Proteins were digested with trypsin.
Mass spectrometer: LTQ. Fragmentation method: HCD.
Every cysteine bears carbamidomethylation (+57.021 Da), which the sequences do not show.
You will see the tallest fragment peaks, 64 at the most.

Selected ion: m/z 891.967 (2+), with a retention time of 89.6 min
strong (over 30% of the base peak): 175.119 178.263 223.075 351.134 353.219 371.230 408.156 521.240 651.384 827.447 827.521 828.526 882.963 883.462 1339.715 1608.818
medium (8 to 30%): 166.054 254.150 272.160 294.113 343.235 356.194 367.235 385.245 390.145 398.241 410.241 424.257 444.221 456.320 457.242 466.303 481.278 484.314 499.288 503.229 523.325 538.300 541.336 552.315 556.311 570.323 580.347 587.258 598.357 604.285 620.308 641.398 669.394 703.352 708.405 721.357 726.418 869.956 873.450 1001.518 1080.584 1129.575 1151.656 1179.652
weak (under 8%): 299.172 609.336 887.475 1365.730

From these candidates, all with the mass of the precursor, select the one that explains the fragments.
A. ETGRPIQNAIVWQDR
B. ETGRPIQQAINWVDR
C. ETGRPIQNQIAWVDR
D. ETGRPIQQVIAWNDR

Answer: A, ETGRPIQNAIVWQDR.

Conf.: almost certain, 99%
Annotation:
175.119: y1
299.172: internal NAI
356.194: internal IQN
398.241: internal NAIV
444.221: b4
587.258: y4-NH3
604.285: y4
703.352: y5
827.447: y14^2
882.963: precursor-H2O^2
883.462: precursor-NH3^2
887.475: y7
1001.518: y8
1080.584: b10
1129.575: y9
1151.656: a11
1179.652: b11
1339.715: y11
1365.730: b12
1608.818: b14